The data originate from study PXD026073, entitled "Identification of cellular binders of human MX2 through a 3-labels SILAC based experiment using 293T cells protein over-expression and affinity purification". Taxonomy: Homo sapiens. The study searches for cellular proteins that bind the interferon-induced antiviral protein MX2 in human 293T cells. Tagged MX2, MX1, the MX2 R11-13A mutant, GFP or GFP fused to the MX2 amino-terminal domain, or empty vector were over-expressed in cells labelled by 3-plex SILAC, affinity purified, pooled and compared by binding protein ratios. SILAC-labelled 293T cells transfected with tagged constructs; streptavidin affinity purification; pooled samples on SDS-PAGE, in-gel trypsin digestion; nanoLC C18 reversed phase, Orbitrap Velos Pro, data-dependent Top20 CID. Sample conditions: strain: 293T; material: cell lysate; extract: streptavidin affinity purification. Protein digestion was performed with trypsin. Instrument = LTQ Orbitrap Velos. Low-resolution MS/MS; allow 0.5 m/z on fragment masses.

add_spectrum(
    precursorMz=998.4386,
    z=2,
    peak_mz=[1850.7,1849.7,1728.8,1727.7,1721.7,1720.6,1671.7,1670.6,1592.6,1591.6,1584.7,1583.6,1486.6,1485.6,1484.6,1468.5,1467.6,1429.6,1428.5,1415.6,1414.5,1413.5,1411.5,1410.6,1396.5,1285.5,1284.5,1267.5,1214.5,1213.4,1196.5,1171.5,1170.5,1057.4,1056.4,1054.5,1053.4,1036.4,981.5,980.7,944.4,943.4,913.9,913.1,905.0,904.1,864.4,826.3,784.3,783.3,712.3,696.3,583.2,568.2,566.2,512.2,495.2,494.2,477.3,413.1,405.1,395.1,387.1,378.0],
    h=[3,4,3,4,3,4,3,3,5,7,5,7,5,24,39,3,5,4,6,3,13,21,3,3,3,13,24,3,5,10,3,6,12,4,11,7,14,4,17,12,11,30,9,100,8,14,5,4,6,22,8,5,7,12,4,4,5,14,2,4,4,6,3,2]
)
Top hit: (cam)-NPGSVAENNLC(cam)SQYEEK
Confidence in the match: 0.80
Lower-ranked matches: nothing close
Precursor neutral mass: 1994.863 Da
Labelled peaks: y3-H2O at 387.1 | b4-H2O at 395.1 | y3 at 405.1 | b4 at 413.1 | b5-H2O at 494.2 | b5 at 512.2 | b6-NH3 at 566.2 | y4 at 568.2 | b6 at 583.2 | y5 at 696.3 | b7 at 712.3 | y6 at 783.3 | y6 M+1 at 784.3 | b8 at 826.3 | y15++ at 864.4 | y16-H2O++ at 904.1 | y16++ at 913.1 | y7 at 943.4 | y7 M+1 at 944.4 | b10-NH3 at 1036.4 | b10 at 1053.4 | b10 M+1 at 1054.5 | y8 at 1056.4 | y8 M+1 at 1057.4 | y9 at 1170.5 | y9 M+1 at 1171.5 | b11-NH3 at 1196.5 | b11 at 1213.4 | b11 M+1 at 1214.5 | y10-NH3 at 1267.5 | y10 at 1284.5 | y10 M+1 at 1285.5 | y11-NH3 at 1396.5 | b13-H2O at 1410.6 | b13-NH3 at 1411.5 | y11 at 1413.5 | y11 M+1 at 1414.5 | b13 at 1428.5 | b13 M+1 at 1429.6 | y12-NH3 at 1467.6 | y12-NH3 M+1 at 1468.5 | y12 at 1484.6 | y12 M+1 at 1485.6 | y13 at 1583.6 | y13 M+1 at 1584.7 | b14 at 1591.6 | b14 M+1 at 1592.6 | y14 at 1670.6 | y14 M+1 at 1671.7 | b15 at 1720.6 | b15 M+1 at 1721.7 | y15 at 1727.7 | y15 M+1 at 1728.8 | b16 at 1849.7 | b16 M+1 at 1850.7